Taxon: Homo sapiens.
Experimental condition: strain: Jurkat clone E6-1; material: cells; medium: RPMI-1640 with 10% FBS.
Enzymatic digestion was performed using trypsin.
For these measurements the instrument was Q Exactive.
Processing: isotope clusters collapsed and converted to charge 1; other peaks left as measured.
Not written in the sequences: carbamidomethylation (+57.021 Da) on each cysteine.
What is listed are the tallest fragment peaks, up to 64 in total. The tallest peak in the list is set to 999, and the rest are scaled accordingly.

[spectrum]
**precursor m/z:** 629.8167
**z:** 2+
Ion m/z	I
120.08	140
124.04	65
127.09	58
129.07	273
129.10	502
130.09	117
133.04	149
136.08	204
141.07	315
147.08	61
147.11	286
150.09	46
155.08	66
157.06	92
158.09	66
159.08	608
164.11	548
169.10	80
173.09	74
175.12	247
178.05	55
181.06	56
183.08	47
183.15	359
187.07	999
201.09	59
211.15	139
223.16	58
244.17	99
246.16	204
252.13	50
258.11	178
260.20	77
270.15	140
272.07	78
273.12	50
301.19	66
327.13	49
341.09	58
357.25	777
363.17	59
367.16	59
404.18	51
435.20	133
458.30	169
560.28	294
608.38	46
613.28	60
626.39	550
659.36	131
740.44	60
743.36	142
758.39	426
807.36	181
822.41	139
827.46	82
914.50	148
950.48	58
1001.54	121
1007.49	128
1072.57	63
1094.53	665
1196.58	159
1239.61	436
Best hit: GEASSSNPATPIK
Confidence: secure, 99%
Formula: C52H87N15O21
Error: -1.0 ppm
Explained intensity: 42%
Bond coverage: 10 of 12
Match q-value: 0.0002
From protein: Golgin subfamily A member 3 (GOLGA3, Q08378)
Location: 1387-1399
Annotated peaks: y1 (147.11), y2 (260.20), y3 (357.25), y4 (458.30), y6 (626.39), y7 (740.44), y8 (827.46), y9 (914.50), y10 (1001.54), y11 (1072.57), b2 (187.07), b3 (258.11), y1-H2O (129.10), y1-NH3 (130.09), y6-H2O (608.38), b4-H2O (327.13), a2 (159.08), int(PAT-H2O) (252.13), int(PAT) (270.15)